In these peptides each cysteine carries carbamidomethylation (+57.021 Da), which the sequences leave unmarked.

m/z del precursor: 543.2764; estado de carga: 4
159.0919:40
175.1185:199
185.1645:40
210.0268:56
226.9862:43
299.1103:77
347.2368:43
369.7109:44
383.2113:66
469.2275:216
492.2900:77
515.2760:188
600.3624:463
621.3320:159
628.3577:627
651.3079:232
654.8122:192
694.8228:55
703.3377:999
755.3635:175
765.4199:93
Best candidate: RIMNIHPGVTREDSPYER
Certainty: good
Calculated monoisotopic mass: 2169.0749 Da
Error: +0.7 ppm
Intensity explained: 82%
Cleavages seen: 6 of 17
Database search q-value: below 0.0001
Observed mass: 2169.076 Da
Assigned peaks:
703.34: y12++
628.36: b5+
600.36: a5+
651.31: y5+
469.23: y12+++
175.12: y1+
654.81: y11++
515.28: b4+
765.42: b6+
383.21: b6++
694.82: y12-NH3++

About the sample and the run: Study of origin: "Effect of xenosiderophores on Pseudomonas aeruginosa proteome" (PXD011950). The biological material was derived from Pseudomonas aeruginosa PAO1. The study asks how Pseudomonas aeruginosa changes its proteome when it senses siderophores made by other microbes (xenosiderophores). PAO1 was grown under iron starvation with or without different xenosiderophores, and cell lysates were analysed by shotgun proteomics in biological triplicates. Conditions of this sample: strain: PAO1; material: cell lysate; medium: iron-starvation medium. Protease for the digest: trypsin. The spectra were recorded on Q Exactive.